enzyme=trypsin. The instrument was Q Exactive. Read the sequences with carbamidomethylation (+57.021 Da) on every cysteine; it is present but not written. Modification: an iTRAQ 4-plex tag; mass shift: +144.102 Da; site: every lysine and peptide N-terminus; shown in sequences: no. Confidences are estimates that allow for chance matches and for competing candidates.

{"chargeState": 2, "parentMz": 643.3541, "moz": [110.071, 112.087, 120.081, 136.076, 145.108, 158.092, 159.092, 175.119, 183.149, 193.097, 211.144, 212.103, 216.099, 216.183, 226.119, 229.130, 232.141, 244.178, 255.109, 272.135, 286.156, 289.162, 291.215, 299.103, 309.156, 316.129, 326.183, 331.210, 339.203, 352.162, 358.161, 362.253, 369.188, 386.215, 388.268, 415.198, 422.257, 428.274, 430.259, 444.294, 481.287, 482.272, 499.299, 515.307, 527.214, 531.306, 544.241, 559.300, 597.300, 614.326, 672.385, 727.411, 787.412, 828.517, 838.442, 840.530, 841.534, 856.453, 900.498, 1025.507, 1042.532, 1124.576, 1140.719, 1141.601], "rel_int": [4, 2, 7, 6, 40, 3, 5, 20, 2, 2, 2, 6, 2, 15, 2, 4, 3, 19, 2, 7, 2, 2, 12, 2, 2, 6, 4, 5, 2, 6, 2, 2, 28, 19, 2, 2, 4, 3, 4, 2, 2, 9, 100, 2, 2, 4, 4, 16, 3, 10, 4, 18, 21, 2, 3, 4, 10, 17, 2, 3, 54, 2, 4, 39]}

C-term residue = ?
Arginine (R).

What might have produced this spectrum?
VWELDLPNR (99%)

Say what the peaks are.
* 175.119 = y1
* 289.162 = y2
* 386.215 = y3
* 499.299 = y4
* 614.326 = y5
* 727.411 = y6
* 856.453 = y7
* 1042.532 = y8
* 244.178 = b1
* 430.259 = b2
* 559.300 = b3
* 672.385 = b4
* 787.412 = b5
* 900.498 = b6
* 158.092 = y1-17
* 272.135 = y2-17
* 369.188 = y3-17
* 481.287 = y4-18
* 482.272 = y4-17
* 597.300 = y5-17
* 838.442 = y7-18
* 1025.507 = y8-17
* 216.183 = a1
* 531.306 = a3
* 183.149 = internal-LP-28
* 211.144 = internal-LP
* 212.103 = internal-PN
* 316.129 = internal-WE
* 358.161 = internal-ELD
* 544.241 = internal-WELD
* 112.087 = imm(R-17)
* 159.092 = imm(W)
* 145.108 = whole tag